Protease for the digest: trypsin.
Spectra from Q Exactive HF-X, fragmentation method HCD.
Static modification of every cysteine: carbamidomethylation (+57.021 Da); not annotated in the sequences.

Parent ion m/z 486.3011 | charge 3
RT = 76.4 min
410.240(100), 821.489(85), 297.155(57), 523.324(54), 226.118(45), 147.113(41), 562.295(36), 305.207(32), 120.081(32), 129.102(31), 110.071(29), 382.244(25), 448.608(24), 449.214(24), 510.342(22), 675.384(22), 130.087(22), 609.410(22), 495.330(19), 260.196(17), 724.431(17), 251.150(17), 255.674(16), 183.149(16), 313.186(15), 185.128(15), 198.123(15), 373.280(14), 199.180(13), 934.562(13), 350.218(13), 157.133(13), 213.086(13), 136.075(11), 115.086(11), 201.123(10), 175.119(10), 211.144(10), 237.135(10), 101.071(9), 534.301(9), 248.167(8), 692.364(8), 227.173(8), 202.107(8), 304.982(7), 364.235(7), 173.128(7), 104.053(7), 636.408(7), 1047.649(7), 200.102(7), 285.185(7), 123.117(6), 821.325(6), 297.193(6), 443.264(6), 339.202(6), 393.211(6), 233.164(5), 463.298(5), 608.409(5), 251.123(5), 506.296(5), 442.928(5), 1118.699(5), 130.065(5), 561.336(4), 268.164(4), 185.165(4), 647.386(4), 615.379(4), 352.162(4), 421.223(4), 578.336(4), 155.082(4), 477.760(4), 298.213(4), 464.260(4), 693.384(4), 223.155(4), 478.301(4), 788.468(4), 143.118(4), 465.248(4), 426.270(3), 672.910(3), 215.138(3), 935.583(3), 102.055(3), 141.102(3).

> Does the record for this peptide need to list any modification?
No, nothing to report.

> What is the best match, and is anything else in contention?
IPQALIPDVHILK
Est. probability: 0.99

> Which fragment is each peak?
m/z 410.24: b4
m/z 821.49: y7
m/z 297.16: PQA internal
m/z 523.32: b5
m/z 226.12: PQ internal
m/z 147.11: y1
m/z 562.30: PDVHI internal
m/z 305.21: y5^2
m/z 129.10: y1-H2O
m/z 110.07: immonium H
m/z 382.24: a4
m/z 448.61: y12^3
m/z 449.21: PDVH internal
m/z 510.34: y4
m/z 675.38: PDVHIL internal
m/z 130.09: y1-NH3
m/z 609.41: y5
m/z 495.33: a5
m/z 260.20: y2
m/z 724.43: y6
m/z 251.15: HI internal
m/z 255.67: y4^2
m/z 183.15: a2
m/z 313.19: QAL internal
m/z 185.13: AL internal
m/z 198.12: PQ-CO internal
m/z 373.28: y3
m/z 199.18: LI-CO internal
m/z 934.56: y8
m/z 350.22: VHI internal
m/z 157.13: AL-CO internal
m/z 213.09: PD internal
m/z 211.14: b2
m/z 237.14: VH internal
m/z 101.07: immonium Q
m/z 534.30: b10-NH3^2
m/z 227.17: LI internal
m/z 364.24: HIL internal
m/z 636.41: b6
m/z 1047.65: y9
m/z 200.10: QA internal
m/z 339.20: b3
m/z 393.21: b4-NH3
m/z 608.41: a6
m/z 506.30: b5-NH3
m/z 1118.70: y10
m/z 647.39: b12-NH3^2
m/z 352.16: DVH internal
m/z 298.21: ALI internal
m/z 223.16: HI-CO internal
m/z 465.25: DVHI internal
m/z 426.27: QALI internal